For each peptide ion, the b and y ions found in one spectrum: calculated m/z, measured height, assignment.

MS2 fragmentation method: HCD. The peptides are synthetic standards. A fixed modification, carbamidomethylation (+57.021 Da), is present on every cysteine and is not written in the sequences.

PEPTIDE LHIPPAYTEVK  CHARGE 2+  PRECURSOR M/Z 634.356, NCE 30
147.1128 0.03 (y1)
246.1812 0.02 (y2)
251.1503 0.75 (b2)
364.2343 0.54 (b3)
452.7424 0.04 (y8 2+)
476.2715 0.02 (y4)
577.8138 0.02 (y10 2+)
639.3348 0.01 (y5)
710.3719 0.01 (y6)
807.4247 0.06 (y7)
904.4775 1.00 (y8)
1017.5615 0.18 (y9)
1022.5306 0.01 (b9)

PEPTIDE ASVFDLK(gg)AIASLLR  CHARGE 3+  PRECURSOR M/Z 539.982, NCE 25
159.0764 0.14 (b2)
175.1190 0.05 (y1)
244.6632 0.02 (y4 2+)
258.1448 0.06 (b3)
280.1818 0.06 (y5 2+)
288.2030 0.08 (y2)
336.7238 0.06 (y6 2+)
372.2423 0.02 (y7 2+)
401.2871 0.09 (y3)
405.2133 0.03 (b4)
438.2347 0.03 (b7 2+)
473.7533 0.04 (b8 2+)
488.3191 0.54 (y4)
493.3113 0.15 (y8 2+)
520.2402 0.05 (b5)
530.2953 0.03 (b9 2+)
549.8533 0.12 (y9 2+)
559.3562 1.00 (y5)
565.8138 0.02 (b10 2+)
607.3668 0.17 (y10 2+)
633.3243 0.09 (b6)
672.4403 0.22 (y6)
680.9010 0.59 (y11 2+)
730.4352 0.28 (y12 2+)
743.4774 0.27 (y7)
773.9512 0.10 (y13 2+)
875.4622 0.05 (b7)
946.4993 0.20 (b8)
985.6153 0.03 (y8)
1059.5834 0.03 (b9)

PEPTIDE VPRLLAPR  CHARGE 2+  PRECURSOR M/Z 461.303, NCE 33
175.1190 0.73 (y1)
197.1284 0.09 (b2)
272.1717 0.23 (y2)
325.7210 0.02 (b6 2+)
343.2088 0.27 (y3)
353.2296 0.25 (b3)
363.2427 0.32 (y6 2+)
411.7690 0.82 (y7 2+)
456.2929 0.41 (y4)
466.3136 0.11 (b4)
569.3770 0.86 (y5)
579.3977 0.27 (b5)
650.4348 1.00 (b6)
725.4781 0.04 (y6)
747.4875 0.11 (b7)

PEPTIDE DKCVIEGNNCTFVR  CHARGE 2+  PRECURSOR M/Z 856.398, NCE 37
175.1190 0.66 (y1)
244.1292 0.48 (b2)
274.1874 0.10 (y2)
404.1598 0.94 (b3)
421.2558 0.16 (y3)
503.2282 0.31 (b4)
522.3035 0.14 (y4)
616.3123 0.04 (b5)
682.3341 0.12 (y5)
796.3770 0.12 (y6)
910.4200 0.15 (y7)
967.4414 1.00 (y8)
1096.4840 0.96 (y9)
1209.5681 0.82 (y10)
1308.6365 0.26 (y11)
1468.6671 0.08 (y12)

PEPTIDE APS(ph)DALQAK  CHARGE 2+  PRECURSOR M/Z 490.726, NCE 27
147.1128 0.06 (y1)
169.0972 0.11 (b2)
218.1499 0.08 (y2)
336.0955 0.02 (b3)
346.2085 0.05 (y3)
451.1225 0.03 (b4)
455.2075 1.00 (y8 2+)
459.2926 0.06 (y4)
522.1595 0.02 (b5)
530.3297 0.07 (y5)
635.2437 0.02 (b6)
645.3566 0.06 (y6)
763.3022 0.02 (b7)
812.3550 0.11 (y7)

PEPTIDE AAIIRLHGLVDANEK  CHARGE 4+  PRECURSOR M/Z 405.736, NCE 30
143.0815 0.19 (b2)
147.1128 0.48 (y1)
231.1214 0.02 (y4 2+)
256.1656 0.06 (b3)
276.1554 0.17 (y2)
278.1766 0.03 (b8 3+)
390.1983 0.29 (y3)
416.7612 1.00 (b8 2+)
455.5930 0.04 (y12 3+)
461.2354 0.36 (y4)
473.3033 0.37 (b9 2+)
491.7513 0.02 (y9 2+)
493.2877 0.14 (y13 3+)
516.9667 0.25 (y14 3+)
522.8375 0.06 (b10 2+)
525.3508 0.06 (b5)
576.2624 0.62 (y5)
580.3510 0.41 (b11 2+)
626.3439 0.05 (y11 2+)
638.4348 0.06 (b6)
675.3308 0.28 (y6)
682.8859 0.25 (y12 2+)
775.4937 0.07 (b7)
788.4149 0.04 (y7)
832.5152 0.11 (b8)
845.4363 0.10 (y8)

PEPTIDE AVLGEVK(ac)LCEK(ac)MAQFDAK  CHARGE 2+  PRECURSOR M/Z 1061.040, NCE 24
218.1499 0.13 (y2)
333.1768 0.29 (y3)
470.2609 0.28 (b5)
480.2453 0.34 (y4)
569.3293 0.32 (b6)
608.3038 0.26 (y5)
679.3409 0.39 (y6)
739.4349 0.35 (b7)
776.8785 0.10 (y12 2+)
810.3815 0.40 (y7)
852.5189 0.24 (b8)
919.4448 0.12 (y15 2+)
975.9868 0.47 (y16 2+)
980.4870 0.25 (y8)
1109.5295 0.14 (y9)
1269.5602 1.00 (y10)
1311.6978 0.12 (b11)
1382.6443 0.62 (y11)
1552.7498 0.67 (y12)
1651.8182 0.12 (y13)

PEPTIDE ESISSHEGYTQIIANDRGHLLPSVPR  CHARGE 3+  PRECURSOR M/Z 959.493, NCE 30
175.1190 0.03 (y1)
217.0819 0.08 (b2)
272.1717 0.04 (y2)
555.3250 0.10 (y5)
566.3409 0.22 (y10 2+)
641.2889 0.16 (b6)
680.8759 0.03 (y12 2+)
716.3944 0.16 (y13 2+)
770.3315 0.18 (b7)
772.9364 0.16 (y14 2+)
829.4785 0.10 (y15 2+)
893.5078 0.10 (y16 2+)
944.0316 0.31 (y17 2+)
951.4531 0.09 (b17 2+)
975.5734 0.03 (y9)
1025.5632 0.11 (y18 2+)
1054.0740 1.00 (y19 2+)
1118.5953 0.58 (y20 2+)
1161.5773 0.04 (b21 2+)
1187.1248 0.32 (y21 2+)
1230.6407 0.17 (y22 2+)
1274.1567 0.25 (y23 2+)
1330.6989 0.04 (y24 2+)

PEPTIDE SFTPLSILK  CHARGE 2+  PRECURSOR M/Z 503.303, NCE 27
147.1128 0.07 (y1)
235.1077 0.55 (b2)
260.1969 0.04 (y2)
335.7285 0.25 (y6 2+)
336.1554 0.20 (b3)
373.2809 0.02 (y3)
386.2524 0.23 (y7 2+)
460.3130 0.07 (y4)
573.3970 0.09 (y5)
670.4498 1.00 (y6)
771.4974 0.69 (y7)

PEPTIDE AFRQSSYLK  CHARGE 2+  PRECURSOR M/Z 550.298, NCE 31
147.1128 0.56 (y1)
260.1969 0.23 (y2)
339.1719 0.02 (b6 2+)
375.2139 0.09 (b3)
420.7036 0.04 (b7 2+)
423.2602 0.04 (y3)
503.2725 0.01 (b4)
510.2922 0.02 (y4)
590.3045 0.02 (b5)
597.3243 0.02 (y5)
677.3365 0.26 (b6)
725.3828 0.04 (y6)
840.3999 1.00 (b7)
881.4839 0.02 (y7)
953.4839 0.82 (b8)

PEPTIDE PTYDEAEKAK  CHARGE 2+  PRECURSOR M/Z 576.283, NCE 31
147.1128 0.23 (y1)
199.1077 0.75 (b2)
218.1499 0.21 (y2)
346.2449 0.18 (y3)
362.1711 0.06 (b3)
475.2875 0.08 (y4)
477.1980 0.19 (b4)
503.2298 0.07 (b9 2+)
527.7562 0.23 (y9 2+)
546.3246 0.17 (y5)
606.2406 0.05 (b5)
675.3672 0.19 (y6)
677.2777 0.05 (b6)
790.3941 0.43 (y7)
806.3203 0.09 (b7)
934.4153 0.05 (b8)
953.4575 1.00 (y8)
1005.4524 0.09 (b9)
1054.5051 0.65 (y9)

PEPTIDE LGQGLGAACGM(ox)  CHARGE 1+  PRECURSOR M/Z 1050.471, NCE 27
166.0532 0.05 (y1)
171.1128 0.02 (b2)
223.0747 0.17 (y2)
299.1714 0.16 (b3)
356.1928 0.16 (b4)
383.1053 0.77 (y3)
454.1425 0.53 (y4)
469.2769 0.14 (b5)
525.1796 0.31 (y5)
526.2984 0.05 (b6)
582.2010 1.00 (y6)
597.3355 0.26 (b7)
668.3726 0.41 (b8)
695.2851 0.25 (y7)
752.3066 0.57 (y8)
828.4033 0.23 (b9)
880.3652 0.15 (y9)
885.4247 0.12 (b10)
937.3866 0.11 (y10)

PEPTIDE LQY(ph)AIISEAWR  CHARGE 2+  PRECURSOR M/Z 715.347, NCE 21
175.1190 0.16 (y1)
242.1499 0.49 (b2)
361.1983 0.16 (y2)
432.2354 0.19 (y3)
485.1796 0.27 (b3)
556.2167 0.33 (b4)
561.2780 0.17 (y4)
648.3100 1.00 (y5)
658.8054 0.32 (y10 2+)
669.3008 0.63 (b5)
761.3940 0.82 (y6)
782.3848 0.54 (b6)
869.4169 0.03 (b7)
874.4781 0.25 (y7)
945.5153 0.22 (y8)
998.4594 0.06 (b8)
1069.4966 0.09 (b9)
1188.5449 0.78 (y9)
1255.5759 0.08 (b10)